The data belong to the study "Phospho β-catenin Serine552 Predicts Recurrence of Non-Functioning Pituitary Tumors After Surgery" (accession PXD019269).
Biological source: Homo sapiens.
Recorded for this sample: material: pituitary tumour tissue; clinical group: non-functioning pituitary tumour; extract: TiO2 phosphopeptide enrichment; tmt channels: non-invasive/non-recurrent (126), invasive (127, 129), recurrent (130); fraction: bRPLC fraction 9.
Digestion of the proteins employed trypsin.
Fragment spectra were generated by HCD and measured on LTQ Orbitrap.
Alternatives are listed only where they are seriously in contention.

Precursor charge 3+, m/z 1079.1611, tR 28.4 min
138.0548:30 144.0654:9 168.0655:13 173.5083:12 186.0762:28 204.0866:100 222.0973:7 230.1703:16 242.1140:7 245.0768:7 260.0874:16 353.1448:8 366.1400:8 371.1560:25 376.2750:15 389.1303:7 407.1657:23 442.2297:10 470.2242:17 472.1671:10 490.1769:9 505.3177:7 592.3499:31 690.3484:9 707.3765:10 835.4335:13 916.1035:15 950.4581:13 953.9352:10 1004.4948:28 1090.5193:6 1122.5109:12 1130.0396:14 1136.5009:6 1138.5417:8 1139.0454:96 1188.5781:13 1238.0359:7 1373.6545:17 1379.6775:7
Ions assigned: 376.2750 = y1; 505.3177 = y2; 592.3499 = y3; 707.3765 = y4; 835.4335 = y5; 950.4581 = y6; 1122.5109 = y8; 1004.4948 = y14^2+; 1090.5193 = y16^2+; 1139.0454 = y17^2+; 1188.5781 = y18^2+; 1373.6545 = y22^2+; 260.0874 = b3; 389.1303 = b4; 490.1769 = b5; 690.3484 = y4-NH3; 1130.0396 = y17-H2O^2+; 472.1671 = b5-H2O; 242.1140 = internal-PGS; 245.0768 = internal-DE; 371.1560 = internal-PGSE; 470.2242 = internal-PGSEV; 230.1703 = intact tag
Putative peptide: SGDETPGSEVPGDK(+229.16)AAEEQGDDQDSEK(+229.16), probability 99%
Modified residues: a TMT 6/10/11-plex tag on K14 and a TMT 6/10/11-plex tag on K27; Elemental formula: C125[13C]8H209N33[15N]2O58; Monoisotopic mass: 3234.4690 Da; Precursor error: -2.3 ppm; Explained intensity: 57%; Bond coverage: 14 of 26; Source protein: Heterogeneous nuclear ribonucleoprotein U-like protein 2 (HNRNPUL2, Q1KMD3); Location: 161-187